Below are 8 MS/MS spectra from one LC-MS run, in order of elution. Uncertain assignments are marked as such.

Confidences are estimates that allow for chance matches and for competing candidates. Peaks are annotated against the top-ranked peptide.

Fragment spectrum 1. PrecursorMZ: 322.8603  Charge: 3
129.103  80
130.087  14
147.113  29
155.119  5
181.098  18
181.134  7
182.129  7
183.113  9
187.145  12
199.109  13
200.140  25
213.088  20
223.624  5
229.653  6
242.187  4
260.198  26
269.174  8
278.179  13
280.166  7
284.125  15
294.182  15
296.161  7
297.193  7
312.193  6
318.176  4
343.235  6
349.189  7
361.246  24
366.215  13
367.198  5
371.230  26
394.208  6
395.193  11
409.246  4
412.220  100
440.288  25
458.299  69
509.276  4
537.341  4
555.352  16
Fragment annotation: y1 +K at 147.11; y2 +L at 260.20; y3 +T at 361.25; y4 +P at 458.30; y4 2+ at 229.65; y5 +P at 555.35; y5 2+ at 278.18; b2 +KA at 200.14; b3 +P at 297.19; b4 +D at 412.22; b5 +P at 509.28; y1-H2O at 129.10; y1-NH3 at 130.09; y2-H2O at 242.19; y3-H2O at 343.24; y4-H2O at 440.29; y5-H2O at 537.34; y5-H2O 2+ at 269.17; b2-H2O at 182.13; b2-NH3 at 183.11; b3-NH3 at 280.17; b4-H2O at 394.21; b4-NH3 at 395.19; int PT-H2O at 181.10; int PT at 199.11; int PD at 213.09; int APD at 284.13; int PTL-H2O at 294.18; int PPT at 296.16; int PTL at 312.19; int PPTL at 409.25
Sequence: KAPDPPTLK
Probability correct: 99%

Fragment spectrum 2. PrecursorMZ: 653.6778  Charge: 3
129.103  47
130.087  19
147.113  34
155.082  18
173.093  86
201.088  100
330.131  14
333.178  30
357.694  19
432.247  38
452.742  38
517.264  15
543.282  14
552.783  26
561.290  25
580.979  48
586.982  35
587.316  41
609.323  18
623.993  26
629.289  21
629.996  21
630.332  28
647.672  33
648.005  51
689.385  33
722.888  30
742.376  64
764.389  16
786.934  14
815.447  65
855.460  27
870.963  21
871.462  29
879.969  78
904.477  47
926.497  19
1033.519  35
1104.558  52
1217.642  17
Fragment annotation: y1 +K at 147.11; y3 +GE at 333.18; y4 +V at 432.25; y5 +E at 561.29; y6 +K at 689.39; y8 +SQ at 904.48; y8 2+ at 452.74; y9 +E at 1033.52; y9 2+ at 517.26; y10 +A at 1104.56; y10 2+ at 552.78; y11 +L at 1217.64; y11 2+ at 609.32; y13 2+ +NI at 722.89; y14 2+ +K at 786.93; y15 2+ +G at 815.45; y16 2+ +E at 879.97; y16 3+ at 586.98; y17 3+ +E at 630.00; b2 +AE at 201.09; b3 +E at 330.13; b6 +GKN at 629.29; b7 +I at 742.38; b8 +L at 855.46; b9 +A at 926.50; b14 2+ at 764.39; y1-H2O at 129.10; y1-NH3 at 130.09; y5-H2O at 543.28; y16-H2O 2+ at 870.96; y16-NH3 2+ at 871.46; a2 at 173.09; precursor-H2O 3+ at 647.67; precursor-NH3 3+ at 648.01; y16 3+ isotope at 587.32; y17 3+ isotope at 630.33
Sequence: AEEGKNILAESQKEVGEK
Probability correct: 99%

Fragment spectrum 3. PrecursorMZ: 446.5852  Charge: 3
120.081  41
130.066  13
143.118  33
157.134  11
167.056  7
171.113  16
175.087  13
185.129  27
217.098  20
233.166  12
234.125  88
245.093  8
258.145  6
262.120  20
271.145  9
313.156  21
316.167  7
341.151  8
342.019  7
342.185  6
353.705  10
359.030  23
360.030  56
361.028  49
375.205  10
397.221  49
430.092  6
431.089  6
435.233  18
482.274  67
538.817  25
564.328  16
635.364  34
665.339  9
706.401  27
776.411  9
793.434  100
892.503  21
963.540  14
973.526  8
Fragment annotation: y4 at 564.33; y5 +A at 635.36; y6 +A at 706.40; y6 2+ at 353.71; y7 +S at 793.43; y7 2+ at 397.22; y8 +V at 892.50; y9 +A at 963.54; y9 2+ at 482.27; y10 2+ +I at 538.82; b2 +NF at 262.12; b3 +I at 375.21; y7-NH3 at 776.41; b2-NH3 at 245.09; a2 at 234.13; int AV-CO at 143.12; int IA-CO at 157.13; int AV at 171.11; int IA at 185.13; int AVS at 258.15; imm(F) at 120.08
Sequence: NFIAVSAANRFK
Probability correct: 99%

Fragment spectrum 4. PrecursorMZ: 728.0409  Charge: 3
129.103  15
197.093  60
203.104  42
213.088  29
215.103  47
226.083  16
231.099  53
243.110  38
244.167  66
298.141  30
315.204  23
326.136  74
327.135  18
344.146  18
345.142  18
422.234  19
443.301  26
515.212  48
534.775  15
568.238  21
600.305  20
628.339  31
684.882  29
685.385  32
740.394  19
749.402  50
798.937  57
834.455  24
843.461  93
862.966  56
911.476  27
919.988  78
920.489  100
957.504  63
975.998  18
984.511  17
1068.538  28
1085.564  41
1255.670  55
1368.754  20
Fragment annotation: y2 +PK at 244.17; y3 +A at 315.20; y4 +K at 443.30; y8 at 843.46; y8 2+ at 422.23; y9 +N at 957.50; y10 +Q at 1085.56; y12 +GI at 1255.67; y12 2+ at 628.34; y13 +L at 1368.75; y13 2+ at 684.88; y14 2+ +E at 749.40; y15 2+ +V at 798.94; y16 2+ +A at 834.46; y17 2+ +G at 862.97; y18 2+ +N at 919.99; y19 2+ +E at 984.51; b2 +[Acetyl]-AT at 215.10; b3 +E at 344.15; b5 +NG at 515.21; y1-H2O at 129.10; y10-NH3 at 1068.54; y10-NH3 2+ at 534.78; y14-H2O 2+ at 740.39; y18-NH3 2+ at 911.48; y19-NH3 2+ at 976.00; b2-H2O at 197.09; b3-H2O at 326.14; b6-H2O at 568.24; int TE-CO at 203.10; int TE-H2O at 213.09; int TE at 231.10; int QN at 243.11; int TEN at 345.14; int PSTDKA at 600.31; y13 2+ isotope at 685.39; y18 2+ isotope at 920.49
Sequence: [Acetyl]-ATENGAVELGIQNPSTDKAPK
Probability correct: 99%

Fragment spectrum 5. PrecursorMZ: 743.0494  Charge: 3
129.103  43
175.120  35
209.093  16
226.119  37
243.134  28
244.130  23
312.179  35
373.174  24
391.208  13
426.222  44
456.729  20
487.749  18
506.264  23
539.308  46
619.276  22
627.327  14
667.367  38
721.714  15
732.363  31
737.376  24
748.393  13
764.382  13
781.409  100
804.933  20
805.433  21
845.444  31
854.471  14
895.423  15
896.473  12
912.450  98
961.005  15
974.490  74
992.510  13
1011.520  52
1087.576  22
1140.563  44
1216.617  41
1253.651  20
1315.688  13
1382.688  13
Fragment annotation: y1 +R at 175.12; y2 +H at 312.18; y3 +N at 426.22; y4 +L at 539.31; y5 +Q at 667.37; y6 +N at 781.41; y6 2+ at 391.21; y7 +M at 912.45; y7 2+ at 456.73; y8 +V at 1011.52; y8 2+ at 506.26; y9 +E at 1140.56; y10 +I at 1253.65; y10 2+ at 627.33; y11 +E at 1382.69; y12 2+ +L at 748.39; y13 2+ +L at 804.93; y14 2+ +V at 854.47; y16 2+ +EM[Oxidation] at 992.51; b2 +DK at 244.13; b3 +E at 373.17; b5 +M[Oxidation]V at 619.28; b6 +L at 732.36; b7 +L at 845.44; b8 +E at 974.49; b8 2+ at 487.75; b9 +I at 1087.58; b10 +E at 1216.62; b11 +V at 1315.69; y6-NH3 at 764.38; y7-NH3 at 895.42; b2-H2O at 226.12; precursor-CH4SO 3+ at 721.71; precursor-NH3 3+ at 737.38; int LE at 243.13; y13 2+ isotope at 805.43
Sequence: DKEM[Oxidation]VLLEIEVMNQLNHR
Probability correct: 98%

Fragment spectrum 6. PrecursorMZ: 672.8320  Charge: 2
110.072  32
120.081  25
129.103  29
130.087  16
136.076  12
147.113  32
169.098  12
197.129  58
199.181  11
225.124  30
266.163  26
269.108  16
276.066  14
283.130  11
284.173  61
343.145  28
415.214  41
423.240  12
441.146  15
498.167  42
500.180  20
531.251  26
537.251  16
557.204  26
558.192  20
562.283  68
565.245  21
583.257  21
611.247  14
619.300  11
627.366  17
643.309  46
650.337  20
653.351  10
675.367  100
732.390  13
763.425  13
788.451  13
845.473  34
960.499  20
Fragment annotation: y1 +K at 147.11; y2 +H at 284.17; y3 +M at 415.21; y4 +F at 562.28; y5 +L at 675.37; y6 +I at 788.45; y7 +G at 845.47; y7 2+ at 423.24; y8 +D at 960.50; b2 +[Gln->pyro-Glu]-QI at 225.12; b4 +C[Carbamidomethyl]D at 500.18; b5 +G at 557.20; y1-H2O at 129.10; y1-NH3 at 130.09; y2-H2O at 266.16; a2 at 197.13; int MH at 269.11; int C[Carbamidomethyl]D at 276.07; imm(H) at 110.07; imm(F) at 120.08
Sequence: [Gln->pyro-Glu]-QIC[Carbamidomethyl]DGILFMHK
Probability correct: 99%

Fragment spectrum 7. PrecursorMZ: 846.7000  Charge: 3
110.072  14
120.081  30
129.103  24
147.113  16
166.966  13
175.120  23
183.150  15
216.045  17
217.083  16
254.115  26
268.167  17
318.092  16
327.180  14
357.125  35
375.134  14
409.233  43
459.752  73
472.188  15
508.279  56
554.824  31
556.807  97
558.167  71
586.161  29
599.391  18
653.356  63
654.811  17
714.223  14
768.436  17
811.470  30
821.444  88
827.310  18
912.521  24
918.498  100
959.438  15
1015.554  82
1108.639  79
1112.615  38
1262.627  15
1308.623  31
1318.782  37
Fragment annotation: y1 +R at 175.12; y3 +PH at 409.23; y5 +PF at 653.36; y5 2+ at 327.18; y7 +PA at 821.44; y8 +P at 918.50; y8 2+ at 459.75; y9 +P at 1015.55; y9 2+ at 508.28; y10 +P at 1112.62; y10 2+ at 556.81; imm(H) at 110.07; imm(F) at 120.08
Sequence: EEDC[Carbamidomethyl]FQILDDC[Carbamidomethyl]PPPPAPFPHR at M+1
Probability correct: 55%
Competing matches: EEDC[Carbamidomethyl]FQ[Deamidated]ILDDC[Carbamidomethyl]PPPPAPFPHR [30%]
The 1 Da shift has two readings: isotope or deamidation.

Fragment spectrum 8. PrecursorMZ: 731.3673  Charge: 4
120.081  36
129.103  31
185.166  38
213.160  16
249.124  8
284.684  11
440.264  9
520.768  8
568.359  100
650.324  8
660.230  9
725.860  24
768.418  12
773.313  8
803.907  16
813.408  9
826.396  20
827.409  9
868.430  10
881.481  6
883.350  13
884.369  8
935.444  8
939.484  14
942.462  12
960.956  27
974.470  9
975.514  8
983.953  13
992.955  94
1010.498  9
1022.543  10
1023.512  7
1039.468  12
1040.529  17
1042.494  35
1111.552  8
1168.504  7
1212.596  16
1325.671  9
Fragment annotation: y5 at 568.36; y5 2+ at 284.68; y8 +PTD at 881.48; y13 2+ at 725.86; y15 2+ +GV at 803.91; y16 2+ +E at 868.43; b8 at 826.40; b9 +L at 939.48; b10 +T at 1040.53; b10 2+ at 520.77; y1-H2O at 129.10; b10-NH3 at 1023.51; imm(F) at 120.08
Sequence: KPPSEASELTFEGVPM[Oxidation]THSPTDPRPAK
Probability correct: 90%

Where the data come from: The sample was prepared from Homo sapiens. The proteins underwent trypsin digestion. The peptide ions were fragmented by HCD.